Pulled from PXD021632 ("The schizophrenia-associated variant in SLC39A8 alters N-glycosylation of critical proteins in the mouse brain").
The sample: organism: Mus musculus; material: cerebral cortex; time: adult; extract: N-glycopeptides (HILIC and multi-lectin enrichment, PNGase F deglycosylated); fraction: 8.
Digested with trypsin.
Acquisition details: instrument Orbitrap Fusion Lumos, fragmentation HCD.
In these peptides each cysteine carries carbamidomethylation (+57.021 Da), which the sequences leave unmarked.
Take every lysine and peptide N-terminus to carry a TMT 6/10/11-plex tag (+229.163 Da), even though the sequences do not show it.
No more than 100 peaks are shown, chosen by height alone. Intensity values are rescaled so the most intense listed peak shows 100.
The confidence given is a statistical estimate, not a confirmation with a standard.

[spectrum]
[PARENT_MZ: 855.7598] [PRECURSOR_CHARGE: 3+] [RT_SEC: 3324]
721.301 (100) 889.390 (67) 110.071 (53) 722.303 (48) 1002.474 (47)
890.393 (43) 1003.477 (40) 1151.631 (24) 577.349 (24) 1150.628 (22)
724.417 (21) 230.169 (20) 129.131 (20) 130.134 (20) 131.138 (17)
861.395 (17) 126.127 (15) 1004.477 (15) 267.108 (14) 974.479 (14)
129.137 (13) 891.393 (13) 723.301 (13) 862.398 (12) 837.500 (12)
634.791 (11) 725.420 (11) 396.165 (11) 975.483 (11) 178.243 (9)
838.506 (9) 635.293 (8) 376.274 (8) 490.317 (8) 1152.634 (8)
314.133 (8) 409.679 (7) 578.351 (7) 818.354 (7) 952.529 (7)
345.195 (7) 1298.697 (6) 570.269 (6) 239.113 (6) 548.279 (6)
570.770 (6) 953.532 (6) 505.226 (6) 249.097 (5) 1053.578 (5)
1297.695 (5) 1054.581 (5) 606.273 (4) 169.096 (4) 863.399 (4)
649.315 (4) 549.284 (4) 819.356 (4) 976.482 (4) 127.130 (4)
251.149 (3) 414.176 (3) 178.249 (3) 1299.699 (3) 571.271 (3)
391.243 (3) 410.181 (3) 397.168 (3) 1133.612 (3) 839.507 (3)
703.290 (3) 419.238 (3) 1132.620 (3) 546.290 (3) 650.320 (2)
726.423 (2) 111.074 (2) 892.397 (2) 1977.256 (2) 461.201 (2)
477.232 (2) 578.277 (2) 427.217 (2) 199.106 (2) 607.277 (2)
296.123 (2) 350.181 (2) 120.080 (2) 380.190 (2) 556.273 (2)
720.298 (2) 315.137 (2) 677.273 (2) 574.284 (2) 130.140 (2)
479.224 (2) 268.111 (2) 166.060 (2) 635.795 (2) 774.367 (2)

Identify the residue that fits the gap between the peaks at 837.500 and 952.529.
A difference of 115.029 is observed; it matches aspartate (D), residue mass 115.027.

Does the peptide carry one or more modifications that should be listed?
Yes, it bears deamidation on N1.

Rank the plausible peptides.
1. N(deam)CTDPAIHEFPTDLFSNK - almost certain, 99%

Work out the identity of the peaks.
m/z 721.30: b4
m/z 889.39: b6
m/z 110.07: imm H
m/z 722.30: b4 M+1
m/z 1002.47: b7
m/z 890.39: b6 M+1
m/z 1003.48: b7 M+1
m/z 1151.63: y8 M+1
m/z 577.35: y3
m/z 1150.63: y8
m/z 724.42: y4
m/z 230.17: cleaved tag
m/z 129.13: reporter ion
m/z 130.13: reporter ion
m/z 131.14: reporter ion
m/z 861.40: a6
m/z 126.13: reporter ion
m/z 1004.48: b7 M+2
m/z 267.11: internal-HE
m/z 974.48: a7
m/z 129.14: reporter ion
m/z 891.39: b6 M+2
m/z 723.30: b4 M+2
m/z 862.40: a6 M+1
m/z 837.50: y5
m/z 634.79: b9++
m/z 725.42: y4 M+1
m/z 396.17: internal-HEF-H2O
m/z 975.48: a7 M+1
m/z 838.51: y5 M+1
m/z 635.29: b9++ M+1
m/z 376.27: y1
m/z 490.32: y2
m/z 1152.63: y8 M+2
m/z 314.13: internal-TDP
m/z 578.35: y3 M+1
m/z 818.35: b5
m/z 952.53: y6
m/z 345.20: b1
m/z 1298.70: y9 M+1
m/z 570.27: b8++
m/z 239.11: internal-HE-CO
m/z 548.28: internal-PAIHE
m/z 570.77: b8++ M+1
m/z 953.53: y6 M+1
m/z 505.23: b2
m/z 249.10: internal-HE-H2O
m/z 1053.58: y7
m/z 1297.70: y9
m/z 1054.58: y7 M+1
m/z 606.27: b3
m/z 169.10: internal-PA
m/z 863.40: a6 M+2
m/z 549.28: internal-PAIHE M+1
m/z 819.36: b5 M+1
m/z 976.48: a7 M+2
m/z 127.13: reporter ion
m/z 251.15: internal-IH
m/z 414.18: internal-HEF
m/z 1299.70: y9 M+2
m/z 571.27: b8++ M+2
m/z 397.17: internal-HEF-H2O M+1
m/z 1133.61: y8-H2O M+1
m/z 839.51: y5 M+2
m/z 703.29: b4-H2O
m/z 419.24: internal-PAIH
m/z 1132.62: y8-H2O
m/z 726.42: y4 M+2
m/z 111.07: imm H M+1
m/z 892.40: b6 M+3
m/z 461.20: internal-FPTD
m/z 477.23: a2
m/z 578.28: a3
m/z 427.22: internal-PTDL
m/z 199.11: internal-PT
m/z 607.28: b3 M+1
m/z 296.12: internal-TDP-H2O
m/z 120.08: imm F
m/z 380.19: internal-IHE
m/z 315.14: internal-TDP M+1
m/z 574.28: internal-PTDLF
m/z 130.14: reporter ion
m/z 268.11: internal-HE M+1
m/z 635.80: b9++ M+2